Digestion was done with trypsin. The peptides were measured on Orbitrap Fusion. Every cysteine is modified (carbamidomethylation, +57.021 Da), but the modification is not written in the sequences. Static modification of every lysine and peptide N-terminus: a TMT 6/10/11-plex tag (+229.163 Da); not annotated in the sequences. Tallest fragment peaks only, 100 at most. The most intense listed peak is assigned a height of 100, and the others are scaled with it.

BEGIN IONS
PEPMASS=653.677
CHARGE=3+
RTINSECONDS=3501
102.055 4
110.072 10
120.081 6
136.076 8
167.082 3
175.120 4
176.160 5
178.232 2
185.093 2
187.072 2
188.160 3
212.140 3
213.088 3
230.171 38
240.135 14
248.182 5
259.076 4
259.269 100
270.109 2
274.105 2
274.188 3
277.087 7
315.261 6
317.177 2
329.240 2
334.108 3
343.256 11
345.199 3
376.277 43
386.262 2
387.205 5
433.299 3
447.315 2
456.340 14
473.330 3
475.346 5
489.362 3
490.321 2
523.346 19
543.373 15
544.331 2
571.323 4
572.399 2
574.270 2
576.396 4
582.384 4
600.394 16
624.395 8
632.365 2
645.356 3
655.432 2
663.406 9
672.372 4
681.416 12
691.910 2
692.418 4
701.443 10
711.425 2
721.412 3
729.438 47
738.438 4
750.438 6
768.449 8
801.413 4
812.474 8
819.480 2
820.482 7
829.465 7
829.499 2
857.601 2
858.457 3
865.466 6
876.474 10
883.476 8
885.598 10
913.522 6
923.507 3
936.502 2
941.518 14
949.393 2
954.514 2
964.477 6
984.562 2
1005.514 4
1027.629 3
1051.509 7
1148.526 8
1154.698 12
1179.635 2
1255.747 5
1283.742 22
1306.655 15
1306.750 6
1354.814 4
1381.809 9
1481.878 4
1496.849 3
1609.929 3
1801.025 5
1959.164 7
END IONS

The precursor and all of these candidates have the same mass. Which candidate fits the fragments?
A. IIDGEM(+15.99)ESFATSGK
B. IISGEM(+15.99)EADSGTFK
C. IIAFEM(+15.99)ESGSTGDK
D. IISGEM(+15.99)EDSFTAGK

B, sequence IISGEM(+15.99)EADSGTFK.

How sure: confident, 99%
Marked peaks:
102.055: immonium E
120.081: immonium F
230.171: intact tag
274.105: SGE internal
315.261: a1
334.108: GEM(+15.99) internal
343.256: b1
376.277: y1
456.340: b2
523.346: y2
543.373: b3
572.399: a4
582.384: b4-H2O
600.394: b4
624.395: y3
663.406: y4-H2O
681.416: y4
701.443: a5
711.425: b5-H2O
729.438: b5
750.438: y5-H2O
768.449: y5
812.474: b6-CH4SO
858.457: b6-H2O
865.466: y6-H2O
876.474: b6
883.476: y6
936.502: y7-H2O
941.518: b7-CH4SO
954.514: y7
1005.514: b7